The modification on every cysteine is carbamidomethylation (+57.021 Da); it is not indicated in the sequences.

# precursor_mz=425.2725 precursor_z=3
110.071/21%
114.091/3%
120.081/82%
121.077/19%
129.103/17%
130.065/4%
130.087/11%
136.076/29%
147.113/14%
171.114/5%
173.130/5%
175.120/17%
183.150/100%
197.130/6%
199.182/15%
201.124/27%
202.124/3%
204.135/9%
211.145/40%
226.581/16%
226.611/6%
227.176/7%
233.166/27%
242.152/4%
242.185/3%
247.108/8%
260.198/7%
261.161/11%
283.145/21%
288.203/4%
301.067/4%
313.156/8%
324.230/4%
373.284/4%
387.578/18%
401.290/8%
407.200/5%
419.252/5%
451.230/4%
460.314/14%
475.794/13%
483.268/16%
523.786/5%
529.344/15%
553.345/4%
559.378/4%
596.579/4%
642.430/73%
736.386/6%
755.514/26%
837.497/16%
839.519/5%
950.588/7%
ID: LPIIGNIHLVGK
ID confidence: very strong
Formula: C60H104N16O14; Calculated mass: 1272.7918 Da; Precursor error: +3.0 ppm; Bond coverage: 7 of 11
Peak identities:
110.071,immonium H
129.103,y1-H2O
130.087,y1-NH3
147.113,y1
183.150,a2
204.135,y2
211.145,b2
324.230,b3
387.578,y11(3+)
419.252,y8(2+)
475.794,y9(2+)
553.345,y5
837.497,y8
950.588,y9

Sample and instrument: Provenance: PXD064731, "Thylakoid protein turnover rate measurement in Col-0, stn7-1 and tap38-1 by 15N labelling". This one is from Arabidopsis thaliana. Digestion enzyme: trypsin. MS2 spectra: HCD, acquired on Orbitrap Exploris 240.